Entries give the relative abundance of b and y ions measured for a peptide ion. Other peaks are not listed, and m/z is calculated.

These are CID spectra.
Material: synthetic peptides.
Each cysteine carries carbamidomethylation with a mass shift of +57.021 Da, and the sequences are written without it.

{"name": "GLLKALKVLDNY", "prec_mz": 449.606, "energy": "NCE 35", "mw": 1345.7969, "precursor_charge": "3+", "MZ": [171.113, 182.081, 284.197, 296.124, 298.710, 362.758, 376.203, 411.151, 412.292, 468.263, 468.834, 483.329, 524.235, 526.347, 532.311, 583.369, 588.853, 596.413, 623.304], "h": [23, 51, 10, 10, 8, 15, 10, 41, 21, 3, 100, 5, 21, 64, 3, 13, 31, 51, 8], "annotation": ["b2+", "y1+", "b3+", "y2+", "b6++", "b7++", "y6++", "y3+", "b4+", "y8++", "b9++", "b5+", "y4+", "b10++", "y9++", "b11++", "y10++", "b6+", "y5+"]}

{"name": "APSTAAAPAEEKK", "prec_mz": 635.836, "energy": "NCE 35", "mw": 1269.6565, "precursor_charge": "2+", "MZ": [256.129, 275.208, 357.177, 386.714, 404.250, 422.232, 428.214, 457.751, 499.251, 508.275, 533.293, 551.791, 562.783, 570.288, 600.317, 604.330, 701.383, 738.378, 772.420, 843.457, 867.421, 914.494, 996.463, 1015.542, 1102.574, 1124.558], "h": [5, 5, 7, 3, 7, 1, 17, 3, 27, 25, 1, 59, 6, 26, 58, 18, 100, 3, 63, 96, 10, 33, 21, 18, 21, 10], "annotation": ["b3+", "y2+", "b4+", "y7++", "y3+", "y8++", "b5+", "y9++", "b6+", "y10++", "y4+", "y11++", "b12++", "b7+", "y12++", "y5+", "y6+", "b9+", "y7+", "y8+", "b10+", "y9+", "b11+", "y10+", "y11+", "b12+"]}

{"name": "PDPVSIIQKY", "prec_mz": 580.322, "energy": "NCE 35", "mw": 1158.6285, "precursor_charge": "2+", "MZ": [182.081, 213.087, 310.140, 409.208, 438.235, 474.282, 489.785, 496.240, 531.795, 551.319, 609.324, 664.403, 722.408, 751.435, 850.467, 947.556, 978.562, 1062.583], "h": [5, 31, 13, 15, 7, 79, 8, 4, 4, 24, 13, 6, 9, 32, 16, 100, 11, 5], "annotation": ["y1+", "b2+", "b3+", "b4+", "y3+", "y8++", "b9++", "b5+", "y9++", "y4+", "b6+", "y5+", "b7+", "y6+", "b8+", "y8+", "b9+", "y9+"]}

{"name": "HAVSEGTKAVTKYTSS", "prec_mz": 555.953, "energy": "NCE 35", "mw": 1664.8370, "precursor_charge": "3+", "MZ": [193.082, 209.103, 291.138, 294.130, 308.172, 341.661, 343.671, 393.206, 395.204, 405.709, 428.724, 441.227, 457.193, 490.762, 492.772, 524.246, 541.285, 543.295, 571.806, 581.268, 585.288, 605.333, 636.328, 679.844, 682.315, 686.336, 729.378, 737.388, 764.896, 780.904, 785.404, 810.410, 856.441, 881.448, 980.516, 984.536], "h": [4, 26, 2, 3, 8, 2, 1, 4, 4, 6, 5, 18, 10, 28, 30, 32, 15, 5, 20, 14, 10, 8, 5, 12, 36, 52, 100, 20, 72, 11, 35, 12, 41, 2, 3, 3], "annotation": ["y2+", "b2+", "b6++", "y3+", "b3+", "b7++", "y6++", "y7++", "b4+", "b8++", "y8++", "b9++", "y4+", "b10++", "y9++", "b5+", "b11++", "y10++", "y11++", "b6+", "y5+", "b12++", "y12++", "y13++", "b7+", "y6+", "y14++", "b14++", "y15++", "b15++", "y7+", "b8+", "y8+", "b9+", "b10+", "y9+"]}

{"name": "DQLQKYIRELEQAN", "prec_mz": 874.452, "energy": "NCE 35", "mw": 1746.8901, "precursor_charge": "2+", "MZ": [244.093, 332.156, 357.177, 461.199, 485.235, 587.814, 613.330, 632.338, 644.356, 696.367, 703.326, 708.878, 752.910, 772.907, 776.394, 808.426, 816.939, 859.427, 889.478, 972.511, 1045.579, 1135.574, 1174.621, 1263.669, 1287.706, 1391.728, 1416.748, 1504.812, 1544.807], "h": [1, 2, 11, 2, 7, 2, 5, 2, 6, 5, 2, 18, 12, 58, 15, 100, 34, 25, 10, 22, 14, 41, 10, 20, 27, 6, 24, 2, 1], "annotation": ["b2+", "y3+", "b3+", "y4+", "b4+", "b9++", "b5+", "y10++", "b10++", "y11++", "y6+", "b11++", "y12++", "b12++", "b6+", "b13++", "y13++", "y7+", "b7+", "y8+", "b8+", "y9+", "b9+", "y10+", "b10+", "y11+", "b11+", "y12+", "b12+"]}

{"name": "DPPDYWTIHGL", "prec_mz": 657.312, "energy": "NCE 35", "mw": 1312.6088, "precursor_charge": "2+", "MZ": [213.087, 310.140, 326.182, 425.167, 439.266, 445.232, 502.745, 540.314, 551.272, 563.254, 588.230, 591.764, 599.798, 726.393, 774.309, 875.357, 889.457, 988.441, 1004.484, 1101.536, 1182.521], "h": [12, 5, 17, 10, 9, 4, 2, 39, 100, 18, 26, 10, 44, 41, 27, 9, 20, 12, 13, 93, 1], "annotation": ["b2+", "b3+", "y3+", "b4+", "y4+", "y7++", "y8++", "y5+", "y9++", "b9++", "b5+", "b10++", "y10++", "y6+", "b6+", "b7+", "y7+", "b8+", "y8+", "y9+", "b10+"]}

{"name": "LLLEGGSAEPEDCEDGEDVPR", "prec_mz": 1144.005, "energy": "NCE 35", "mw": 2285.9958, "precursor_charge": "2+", "MZ": [371.240, 469.302, 486.267, 583.345, 670.377, 672.331, 709.280, 741.414, 787.358, 852.836, 870.457, 909.858, 916.401, 974.379, 1030.921, 1076.431, 1096.552, 1191.458, 1211.579, 1320.501, 1417.554, 1500.652, 1546.596, 1615.679, 1617.633, 1704.665, 1761.687, 1801.743, 1818.708, 1916.770], "h": [4, 1, 3, 2, 2, 10, 2, 6, 7, 15, 23, 5, 3, 6, 12, 9, 3, 8, 4, 2, 100, 2, 17, 5, 8, 3, 3, 2, 5, 2], "annotation": ["y3+", "b4+", "y4+", "b6+", "b7+", "y6+", "y12++", "b8+", "y7+", "y15++", "b9+", "y17++", "y8+", "y18++", "y19++", "y9+", "b11+", "y10+", "b12+", "y11+", "y12+", "b14+", "y13+", "b15+", "y14+", "y15+", "y16+", "b17+", "y17+", "b18+"]}

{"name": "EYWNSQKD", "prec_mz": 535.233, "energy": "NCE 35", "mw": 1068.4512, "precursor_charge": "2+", "MZ": [262.140, 293.113, 389.180, 390.198, 468.714, 470.712, 477.230, 479.193, 591.273, 593.235, 680.267, 777.353, 808.326, 936.421, 940.416], "h": [58, 16, 58, 29, 29, 13, 100, 10, 81, 10, 3, 55, 19, 3, 6], "annotation": ["y2+", "b2+", "y6++", "y3+", "b7++", "y7++", "y4+", "b3+", "y5+", "b4+", "b5+", "y6+", "b6+", "b7+", "y7+"]}

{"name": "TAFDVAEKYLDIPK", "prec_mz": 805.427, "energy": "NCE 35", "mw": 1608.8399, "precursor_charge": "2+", "MZ": [244.166, 357.250, 431.719, 435.187, 472.277, 503.284, 534.256, 538.803, 585.361, 588.337, 605.293, 627.306, 645.851, 683.848, 719.385, 732.374, 734.336, 748.424, 754.903, 862.430, 876.519, 1005.562, 1025.494, 1076.599, 1138.578, 1175.667, 1253.605, 1290.694, 1366.689, 1437.762, 1463.742], "h": [24, 37, 3, 8, 7, 2, 7, 3, 10, 19, 8, 7, 12, 7, 63, 10, 20, 41, 8, 8, 27, 27, 14, 58, 14, 15, 100, 10, 68, 3, 5], "annotation": ["y2+", "y3+", "b8++", "b4+", "y4+", "y8++", "b5+", "y9++", "y5+", "y10++", "b6+", "b11++", "y11++", "b12++", "y12++", "b13++", "b7+", "y6+", "y13++", "b8+", "y7+", "y8+", "b9+", "y9+", "b10+", "y10+", "b11+", "y11+", "b12+", "y12+", "b13+"]}

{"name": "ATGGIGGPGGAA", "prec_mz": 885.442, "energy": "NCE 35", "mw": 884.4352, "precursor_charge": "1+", "MZ": [372.188, 429.209, 486.231, 514.262, 599.315, 656.336, 668.336, 713.358, 725.358, 796.395, 814.405], "h": [38, 31, 66, 3, 9, 9, 8, 49, 18, 100, 5], "annotation": ["y5+", "y6+", "y7+", "b7+", "y8+", "y9+", "b9+", "y10+", "b10+", "b11+", "y11+"]}

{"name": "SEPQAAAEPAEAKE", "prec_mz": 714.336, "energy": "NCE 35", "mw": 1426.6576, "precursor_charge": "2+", "MZ": [276.155, 347.193, 513.230, 584.267, 606.299, 644.325, 655.305, 670.820, 773.368, 784.347, 844.405, 915.442, 986.479, 1081.480, 1152.517, 1211.590], "h": [2, 2, 2, 4, 100, 9, 5, 1, 6, 8, 6, 5, 4, 3, 4, 2], "annotation": ["y2+", "y3+", "b5+", "b6+", "y12++", "y6+", "b7+", "y13++", "y7+", "b8+", "y8+", "y9+", "y10+", "b11+", "b12+", "y12+"]}

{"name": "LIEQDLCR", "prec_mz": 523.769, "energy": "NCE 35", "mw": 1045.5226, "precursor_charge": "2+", "MZ": [175.119, 227.175, 335.150, 356.218, 410.685, 448.234, 467.227, 484.277, 563.261, 599.304, 691.319, 712.388, 820.362, 872.418, 933.446], "h": [6, 24, 21, 8, 21, 10, 8, 6, 18, 8, 27, 5, 100, 5, 3], "annotation": ["y1+", "b2+", "y2+", "b3+", "y6++", "y3+", "y7++", "b4+", "y4+", "b5+", "y5+", "b6+", "y6+", "b7+", "y7+"]}

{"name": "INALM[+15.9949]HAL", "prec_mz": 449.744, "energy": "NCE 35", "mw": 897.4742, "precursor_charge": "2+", "MZ": [132.102, 203.139, 228.134, 299.171, 336.181, 340.198, 348.679, 384.197, 393.202, 412.255, 487.233, 559.291, 600.317, 671.354, 696.350, 767.387, 785.397], "h": [6, 6, 23, 19, 7, 12, 6, 100, 66, 10, 18, 4, 24, 52, 2, 17, 34], "annotation": ["y1+", "y2+", "b2+", "b3+", "y6++", "y3+", "b6++", "b7++", "y7++", "b4+", "y4+", "b5+", "y5+", "y6+", "b6+", "b7+", "y7+"]}

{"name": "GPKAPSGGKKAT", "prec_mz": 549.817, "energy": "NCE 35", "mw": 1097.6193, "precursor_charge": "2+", "MZ": [283.176, 319.198, 326.674, 354.214, 373.214, 390.722, 408.732, 447.293, 454.769, 472.780, 490.288, 504.314, 521.306, 538.298, 561.336, 595.320, 648.367, 652.341, 745.420, 780.436, 816.457, 908.531, 944.552], "h": [15, 8, 1, 52, 2, 2, 1, 2, 49, 25, 71, 2, 3, 4, 2, 1, 3, 3, 100, 18, 32, 2, 2], "annotation": ["b3+", "y3+", "b8++", "b4+", "y8++", "b9++", "y9++", "y4+", "b10++", "y10++", "b11++", "y5+", "y11++", "b6+", "y6+", "b7+", "y7+", "b8+", "y8+", "b9+", "y9+", "b10+", "y10+"]}